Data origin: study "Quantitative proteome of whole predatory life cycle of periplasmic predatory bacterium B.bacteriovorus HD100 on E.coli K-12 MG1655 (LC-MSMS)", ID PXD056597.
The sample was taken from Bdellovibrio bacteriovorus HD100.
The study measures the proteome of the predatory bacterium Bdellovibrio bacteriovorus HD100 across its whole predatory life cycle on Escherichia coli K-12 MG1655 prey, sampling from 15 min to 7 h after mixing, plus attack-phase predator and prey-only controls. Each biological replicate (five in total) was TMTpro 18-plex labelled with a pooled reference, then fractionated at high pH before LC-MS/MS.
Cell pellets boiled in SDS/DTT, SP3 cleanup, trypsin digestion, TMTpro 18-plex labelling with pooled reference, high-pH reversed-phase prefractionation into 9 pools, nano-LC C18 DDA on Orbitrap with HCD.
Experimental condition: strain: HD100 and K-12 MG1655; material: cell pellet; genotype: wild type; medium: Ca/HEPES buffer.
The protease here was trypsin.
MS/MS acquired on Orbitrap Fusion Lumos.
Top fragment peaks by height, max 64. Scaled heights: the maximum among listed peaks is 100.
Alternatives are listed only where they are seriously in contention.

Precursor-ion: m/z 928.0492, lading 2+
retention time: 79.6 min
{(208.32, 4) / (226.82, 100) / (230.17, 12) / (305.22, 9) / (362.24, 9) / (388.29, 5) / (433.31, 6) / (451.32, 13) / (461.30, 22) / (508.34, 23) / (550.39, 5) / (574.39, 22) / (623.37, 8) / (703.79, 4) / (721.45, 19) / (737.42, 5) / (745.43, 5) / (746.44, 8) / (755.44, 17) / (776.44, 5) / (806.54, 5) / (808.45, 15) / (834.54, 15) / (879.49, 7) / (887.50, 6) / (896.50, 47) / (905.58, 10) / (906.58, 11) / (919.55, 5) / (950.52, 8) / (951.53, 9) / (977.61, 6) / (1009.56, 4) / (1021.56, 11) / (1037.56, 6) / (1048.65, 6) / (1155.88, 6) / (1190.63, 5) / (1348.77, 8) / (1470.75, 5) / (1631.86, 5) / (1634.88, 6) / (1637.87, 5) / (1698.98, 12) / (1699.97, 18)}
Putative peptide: (tmtpro)-GVIFIAAAANDGK(tmtpro)
Conf.: very strong, 99%
Also possible: nothing close
Formula: C72[13C]14H141N17[15N]4O23 | Calculated monoisotopic mass: 1854.0860 Da | Mass error: -1.2 ppm | Backbone bonds with an ion: 12 of 12 | Protein: Protease (Bd2692, Q6MJS6) | Position in protein: 256-268 | Neutral mass: 1854.084 Da | Order not shown by the fragments: none
Identified fragments:
y1 +K(tmtpro): 451.32
y2 +G: 508.34
y3 +D: 623.37
y4 +N: 737.42
y5 +A: 808.45
y6 +A: 879.49
y7 +A: 950.52
y8 +A: 1021.56
b1 +(tmtpro)-G: 362.24
b2 +V: 461.30
b3 +I: 574.39
b4 +F: 721.45
b5 +I: 834.54
b6 +A: 905.58
a2: 433.31
a5: 806.54
p-NH3++: 919.55
whole tag: 305.22
b6 isotope: 906.58
y7 isotope: 951.53